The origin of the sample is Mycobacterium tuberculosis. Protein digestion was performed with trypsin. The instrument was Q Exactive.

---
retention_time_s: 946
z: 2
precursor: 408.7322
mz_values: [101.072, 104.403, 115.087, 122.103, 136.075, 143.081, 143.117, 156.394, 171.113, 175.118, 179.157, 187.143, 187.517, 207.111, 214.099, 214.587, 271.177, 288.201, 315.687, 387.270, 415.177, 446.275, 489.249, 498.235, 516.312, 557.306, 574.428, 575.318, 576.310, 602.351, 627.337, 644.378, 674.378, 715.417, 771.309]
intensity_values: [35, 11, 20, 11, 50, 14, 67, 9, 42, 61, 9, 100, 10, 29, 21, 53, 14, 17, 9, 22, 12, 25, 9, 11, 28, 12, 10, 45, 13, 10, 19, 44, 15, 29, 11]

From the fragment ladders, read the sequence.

Precursor m/z 408.7322 at 2+ works out to 815.450 Da neutral mass.

y-ion ladder, read starting at the C-terminus, from H2O plus a proton (19.018):
y1 175.118: +156.100 = R
y2 288.201: +113.083 = L/I
y4 446.275: +158.074 = a gap that fits A + S, or G + T (order open)
y5 575.318: +129.043 = E
y6 674.378: +99.060 = V
How far from the last y ion to MH+? 142.08 = maybe A + A

Result: (142.08 Da)VE(158.074 Da)LR, incomplete where a mass is shown. Each L may be isoleucine.

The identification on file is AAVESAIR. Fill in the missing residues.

142.08: AA, 142.074 by calculation
158.074: SA, 158.069 by calculation
Total: 815.450 Da calculated, 815.450 Da from the precursor.

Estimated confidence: 0.99
Labelled peaks:
- y1, 175.118
- y2, 288.201
- y4, 446.275
- y5, 575.318
- y6, 674.378
- b2, 143.081
- y2-NH3, 271.177
- y5-H2O, 557.306
- a2, 115.087